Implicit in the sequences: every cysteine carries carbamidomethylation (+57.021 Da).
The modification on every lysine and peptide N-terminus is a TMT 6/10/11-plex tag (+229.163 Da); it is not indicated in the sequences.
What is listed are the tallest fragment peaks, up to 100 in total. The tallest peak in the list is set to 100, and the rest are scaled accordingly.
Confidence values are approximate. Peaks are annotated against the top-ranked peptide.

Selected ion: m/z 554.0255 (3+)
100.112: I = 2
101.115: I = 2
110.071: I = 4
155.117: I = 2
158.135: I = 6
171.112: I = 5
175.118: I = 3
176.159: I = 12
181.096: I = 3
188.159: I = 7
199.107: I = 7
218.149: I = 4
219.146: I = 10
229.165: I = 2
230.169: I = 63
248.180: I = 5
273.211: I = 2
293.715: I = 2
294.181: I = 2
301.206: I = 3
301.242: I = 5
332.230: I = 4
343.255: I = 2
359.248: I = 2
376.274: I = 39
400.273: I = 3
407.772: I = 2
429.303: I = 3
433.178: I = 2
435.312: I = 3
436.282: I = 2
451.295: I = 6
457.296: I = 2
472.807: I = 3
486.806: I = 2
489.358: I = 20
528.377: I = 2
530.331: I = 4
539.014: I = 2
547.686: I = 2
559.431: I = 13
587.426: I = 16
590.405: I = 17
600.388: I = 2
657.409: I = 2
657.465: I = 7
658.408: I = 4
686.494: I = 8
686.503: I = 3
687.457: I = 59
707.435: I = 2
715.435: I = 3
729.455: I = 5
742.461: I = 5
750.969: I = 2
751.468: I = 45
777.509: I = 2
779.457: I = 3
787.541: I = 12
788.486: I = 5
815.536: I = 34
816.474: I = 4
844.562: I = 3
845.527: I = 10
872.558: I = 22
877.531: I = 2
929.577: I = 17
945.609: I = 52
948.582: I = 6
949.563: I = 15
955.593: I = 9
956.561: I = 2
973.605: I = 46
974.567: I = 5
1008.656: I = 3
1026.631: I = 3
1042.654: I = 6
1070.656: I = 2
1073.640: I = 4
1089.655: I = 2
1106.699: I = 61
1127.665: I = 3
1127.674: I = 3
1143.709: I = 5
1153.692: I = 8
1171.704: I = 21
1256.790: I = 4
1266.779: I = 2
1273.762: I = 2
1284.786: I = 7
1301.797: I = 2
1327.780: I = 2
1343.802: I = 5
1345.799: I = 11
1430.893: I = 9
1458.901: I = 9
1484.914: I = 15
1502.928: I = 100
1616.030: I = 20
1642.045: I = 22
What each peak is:
230.169  whole tag
359.248  y_1-NH3
376.274  y_1
489.358  y_2
559.431  a_1
587.426  b_1
590.405  y_3
686.494  b_2
687.457  y_4
787.541  a_3
815.536  b_3
844.562  a_4
845.527  y_6
872.558  b_4
945.609  a_5
955.593  b_5-H2O
956.561  y_7-H2O
973.605  b_5
974.567  y_7
1070.656  b_6
1073.640  y_8
1143.709  a_7
1153.692  b_7-H2O
1171.704  b_7
1256.790  a_8
1266.779  b_8-H2O
1284.786  b_8
Rank 1: KVEGTPTIK (prob. 99%)
Mods: only the fixed ones
Theoretical neutral mass: 1659.0539 Da
Precursor error: +0.4 ppm
Backbone bonds with an ion: 8 of 8
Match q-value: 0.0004
Species: Nematostella vectensis
Measured neutral mass: 1659.055 Da
Residues the ladder does not order: none

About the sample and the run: The biological material was derived from Nematostella vectensis. Experimental condition: material: decellularized mesoglea (extracellular matrix). The digesting enzyme was trypsin. MS used: Q Exactive.